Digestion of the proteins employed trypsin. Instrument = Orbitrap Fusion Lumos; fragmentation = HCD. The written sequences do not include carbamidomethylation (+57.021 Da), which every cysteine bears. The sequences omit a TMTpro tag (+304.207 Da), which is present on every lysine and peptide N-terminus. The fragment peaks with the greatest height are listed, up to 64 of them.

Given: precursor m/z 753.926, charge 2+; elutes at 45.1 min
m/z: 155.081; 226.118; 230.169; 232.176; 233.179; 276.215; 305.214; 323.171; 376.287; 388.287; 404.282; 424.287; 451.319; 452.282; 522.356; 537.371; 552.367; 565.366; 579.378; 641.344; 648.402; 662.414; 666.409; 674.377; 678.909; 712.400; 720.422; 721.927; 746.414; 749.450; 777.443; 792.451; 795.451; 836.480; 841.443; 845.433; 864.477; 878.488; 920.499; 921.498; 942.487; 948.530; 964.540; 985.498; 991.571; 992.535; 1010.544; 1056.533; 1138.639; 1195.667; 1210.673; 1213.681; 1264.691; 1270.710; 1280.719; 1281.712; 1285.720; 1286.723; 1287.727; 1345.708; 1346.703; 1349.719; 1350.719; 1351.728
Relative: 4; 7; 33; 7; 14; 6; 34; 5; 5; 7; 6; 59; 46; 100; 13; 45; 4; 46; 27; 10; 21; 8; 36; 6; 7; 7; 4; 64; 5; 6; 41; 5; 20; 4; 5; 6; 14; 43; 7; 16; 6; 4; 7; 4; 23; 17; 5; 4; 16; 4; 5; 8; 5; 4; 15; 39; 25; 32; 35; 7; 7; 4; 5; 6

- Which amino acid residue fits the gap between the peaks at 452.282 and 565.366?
  The interval measures 113.084 and matches leucine or isoleucine (L/I), residue mass 113.084.

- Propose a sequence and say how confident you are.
  FIM(ox)ESGAK
Match confidence: almost certain, 99%

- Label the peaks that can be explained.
  m/z 451.319: y1+ +K
m/z 522.356: y2+ +A
m/z 579.378: y3+ +G
m/z 666.409: y4+ +S
m/z 795.451: y5+ +E
m/z 942.487: y6+ +M(ox)
m/z 452.282: b1+ +F
m/z 565.366: b2+ +I
m/z 712.400: b3+ +M(ox)
m/z 841.443: b4+ +E
m/z 985.498: b6+ +SG
m/z 1056.533: b7+ +A
m/z 648.402: y4-H2O+
m/z 777.443: y5-H2O+
m/z 878.488: y6-CH4SO+
m/z 991.571: y7-CH4SO+
m/z 864.477: b5-CH4SO+
m/z 921.498: b6-CH4SO+
m/z 992.535: b7-CH4SO+
m/z 424.287: a1+
m/z 537.371: a2+
m/z 721.927: prec-CH4SO++
m/z 305.214: cleaved tag

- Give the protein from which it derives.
  Small ribosomal subunit protein uS3 (RPS3, P23396), residues 125 to 132.

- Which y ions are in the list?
  y1, y2, y3, y4, y5 and y6.

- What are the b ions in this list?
  b1, b2, b3, b4, b6 and b7.